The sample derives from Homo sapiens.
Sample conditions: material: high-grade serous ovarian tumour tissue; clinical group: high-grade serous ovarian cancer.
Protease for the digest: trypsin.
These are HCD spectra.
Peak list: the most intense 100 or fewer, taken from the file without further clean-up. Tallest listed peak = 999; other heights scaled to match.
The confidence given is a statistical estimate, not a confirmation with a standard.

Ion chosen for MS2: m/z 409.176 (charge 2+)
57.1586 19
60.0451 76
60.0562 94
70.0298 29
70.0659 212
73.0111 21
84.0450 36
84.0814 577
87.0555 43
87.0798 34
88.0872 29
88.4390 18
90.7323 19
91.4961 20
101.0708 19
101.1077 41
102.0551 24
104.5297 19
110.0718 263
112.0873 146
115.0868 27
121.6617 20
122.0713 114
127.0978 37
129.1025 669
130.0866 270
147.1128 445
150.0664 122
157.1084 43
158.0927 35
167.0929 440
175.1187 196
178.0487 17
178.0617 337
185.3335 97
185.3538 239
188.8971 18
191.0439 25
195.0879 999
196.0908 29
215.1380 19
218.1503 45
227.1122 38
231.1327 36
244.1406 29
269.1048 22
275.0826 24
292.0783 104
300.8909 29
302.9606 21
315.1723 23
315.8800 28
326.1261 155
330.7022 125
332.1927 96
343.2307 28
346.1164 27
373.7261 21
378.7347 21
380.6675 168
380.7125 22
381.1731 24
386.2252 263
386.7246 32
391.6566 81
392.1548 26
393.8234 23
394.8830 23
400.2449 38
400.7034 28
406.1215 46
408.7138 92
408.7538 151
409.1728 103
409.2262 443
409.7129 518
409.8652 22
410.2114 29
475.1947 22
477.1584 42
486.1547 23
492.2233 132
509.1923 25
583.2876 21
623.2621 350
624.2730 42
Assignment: GHMC[Carbamidomethyl]NAK
Est. probability: 99%
Explained intensity: 54% | From protein: Gamma-tubulin complex component 3 (TUBGCP3, Q96CW5) | Protein's organism: Homo sapiens | Observed mass: 816.337 Da | Residues the ladder does not order: none
Fragment annotation: 195.0879: b2, 129.1025: y1-H2O, 84.0814: imm(K-NH3), 147.1128: y1, 167.0929: a2, 623.2621: y5, 130.0866: y1-NH3, 110.0718: imm(H), 380.6675: y6++, 326.1261: b3, 492.2233: y4, 292.0783: internal-MC[Carbamidomethyl], 409.1728: parent++, 332.1927: y3, 406.1215: internal-MC[Carbamidomethyl]N, 218.1503: y2, 87.0555: imm(N), 477.1584: internal-MC[Carbamidomethyl]NA, 101.1077: imm(K), 196.0908: b2 M+1, 346.1164: internal-C[Carbamidomethyl]NA, 381.1731: y6++ M+1, 275.0826: internal-C[Carbamidomethyl]N, 486.1547: b4, 269.1048: internal-HM, 475.1947: y4-NH3